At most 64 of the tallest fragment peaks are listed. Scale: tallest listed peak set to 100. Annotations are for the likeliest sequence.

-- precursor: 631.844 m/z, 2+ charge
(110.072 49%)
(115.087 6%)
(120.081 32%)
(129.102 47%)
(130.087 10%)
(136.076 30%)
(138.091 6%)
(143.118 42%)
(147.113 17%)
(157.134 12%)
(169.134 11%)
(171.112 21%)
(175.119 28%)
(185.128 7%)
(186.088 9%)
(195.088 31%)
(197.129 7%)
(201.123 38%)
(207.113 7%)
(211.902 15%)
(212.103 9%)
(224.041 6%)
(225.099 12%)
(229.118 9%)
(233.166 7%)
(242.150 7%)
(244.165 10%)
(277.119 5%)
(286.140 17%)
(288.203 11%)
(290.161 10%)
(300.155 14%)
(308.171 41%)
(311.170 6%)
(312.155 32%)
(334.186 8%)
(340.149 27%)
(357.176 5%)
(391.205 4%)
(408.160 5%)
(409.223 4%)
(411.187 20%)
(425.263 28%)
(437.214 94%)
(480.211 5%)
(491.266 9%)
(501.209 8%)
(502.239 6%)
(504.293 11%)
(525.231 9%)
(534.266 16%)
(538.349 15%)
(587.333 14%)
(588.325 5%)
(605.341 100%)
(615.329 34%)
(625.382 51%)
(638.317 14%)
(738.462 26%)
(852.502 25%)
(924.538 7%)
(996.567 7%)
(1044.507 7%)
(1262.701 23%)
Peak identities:
  175.119 y1 +R
  288.203 y2 +L
  425.263 y3 +H
  538.349 y4 +I
  625.382 y5 +S
  738.462 y6 +L
  852.502 y7 +N
  340.149 b3 +(-17.03)-QDI
  411.187 b4 +A
  525.231 b5 +N
  638.317 b6 +L
  312.155 a3
  300.155 DIA internal
  110.072 imm(H)
Peptide candidates:
* (-17.03)-QDIANLSIHLR 0.99
Formula: C55H91N17O17
Monoisotopic mass: 1261.6779 Da
Intensity explained: 29%
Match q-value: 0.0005
Source protein: Probable tRNA-dihydrouridine synthase 2 (dus2, O31546)
Protein positions: 164-174
Residues the ladder does not order: Q1-I3

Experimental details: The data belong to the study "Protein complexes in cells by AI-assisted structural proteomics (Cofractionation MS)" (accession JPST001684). The sample comes from Bacillus subtilis subsp. subtilis str. 168. The sample: strain: 168. The proteins had been digested by trypsin. Recorded on Q Exactive.